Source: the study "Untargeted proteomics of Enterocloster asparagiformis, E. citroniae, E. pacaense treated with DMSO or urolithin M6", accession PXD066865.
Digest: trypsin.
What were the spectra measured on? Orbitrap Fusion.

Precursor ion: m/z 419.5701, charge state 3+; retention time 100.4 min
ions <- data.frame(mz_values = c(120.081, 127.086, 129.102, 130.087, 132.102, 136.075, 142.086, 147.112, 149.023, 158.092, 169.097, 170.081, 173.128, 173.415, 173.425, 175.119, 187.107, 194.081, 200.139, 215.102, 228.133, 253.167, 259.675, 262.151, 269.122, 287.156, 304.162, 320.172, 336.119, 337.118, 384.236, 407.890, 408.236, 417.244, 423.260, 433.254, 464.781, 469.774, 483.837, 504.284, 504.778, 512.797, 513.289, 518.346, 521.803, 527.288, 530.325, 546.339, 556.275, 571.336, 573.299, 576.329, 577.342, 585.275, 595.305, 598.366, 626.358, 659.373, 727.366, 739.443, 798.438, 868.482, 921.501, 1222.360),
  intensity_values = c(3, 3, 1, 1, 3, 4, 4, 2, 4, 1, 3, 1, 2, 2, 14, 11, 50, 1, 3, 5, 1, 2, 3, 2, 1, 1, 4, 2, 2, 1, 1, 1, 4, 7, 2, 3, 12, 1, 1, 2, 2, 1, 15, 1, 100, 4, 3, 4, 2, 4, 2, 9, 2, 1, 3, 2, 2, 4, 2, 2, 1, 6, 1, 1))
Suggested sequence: DVNLREILER (secure)
Modifications: none
Formula: C53H93N17O18
Monoisotopic mass: 1255.6884 Da
Intensity explained: 66%
Bonds covered: 9 of 9
Species: [Clostridium] asparagiforme
Neutral mass: 1255.688 Da
Stretches of unproven order: none
Matched peaks:
y1-NH3	158.092
y1	175.119
a2	187.107
int(NL-CO)	200.139
b2	215.102
int(NL)	228.133
y2	304.162
int(NLR)	384.236
y6++	408.236
y3	417.244
y7++	464.781
y8-H2O++	512.797
y8-NH3++	513.289
y8++	521.803
y4	530.325
y9++	571.336
y5	659.373
b6	727.366
y6-NH3	798.438